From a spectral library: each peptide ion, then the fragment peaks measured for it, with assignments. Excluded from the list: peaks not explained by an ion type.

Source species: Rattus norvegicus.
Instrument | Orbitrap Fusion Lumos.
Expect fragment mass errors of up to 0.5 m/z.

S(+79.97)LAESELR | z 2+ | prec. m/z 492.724
175.10	32	y1
183.05	28	b2-H3PO4
253.00	19	a2
254.07	100	b3-H3PO4
271.17	16	y2-NH3
288.14	58	y2
417.15	13	y3
443.73	15	p-H3PO4++
504.26	48	y4
615.29	20	y5-H2O
633.26	85	y5
634.27	28	y5 iso1
704.24	64	y6
705.33	36	y6 iso1
ID confidence: 99%

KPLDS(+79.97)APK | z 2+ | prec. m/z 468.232
129.07	62	y1-H2O
147.02	5	y1
209.11	16	b2-NH3
226.13	27	b2
244.10	16	y2
297.15	16	y3-H2O
311.26	12	a3
315.18	18	y3
321.22	8	b3-H2O
604.28	13	b5-NH3
621.26	100	b5
622.20	32	b5 iso1
675.24	5	b6-NH3
692.31	37	b6
ID confidence: 95%

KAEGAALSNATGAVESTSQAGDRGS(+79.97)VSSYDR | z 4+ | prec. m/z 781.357
175.08	40	y1
272.15	18	y2-H2O
457.37	38	b10++ or b5
504.69	18	y9-H3PO4++
528.30	46	b6
553.87	19	y9++
627.33	26	y5
641.36	26	b7
726.29	19	y6
728.26	24	b8
733.93	45	y14-H3PO4++
784.55	34	y15-H3PO4++
827.97	68	y16-H3PO4++ or y24+++
842.33	20	b9
876.65	18	y16++
892.59	100	y17-H3PO4++
893.35	52	y7
1142.58	27	b13
ID confidence: 95%

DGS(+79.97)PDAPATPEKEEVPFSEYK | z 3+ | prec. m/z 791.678
129.10	55	y1-H2O
136.06	29	Y immonium
147.08	30	y1
173.03	25	b2
242.02	28	b3-H3PO4
310.14	64	y2
385.90	21	y6++
525.12	25	b6-H3PO4
526.25	23	y4
624.11	16	b12++
741.32	21	y12++
770.32	100	y6
771.32	44	y6 iso1
876.09	21	y15++
891.29	18	b10-H3PO4
981.40	20	y8-NH3
1127.44	25	y9
1128.34	17	y9 iso1
ID confidence: 95%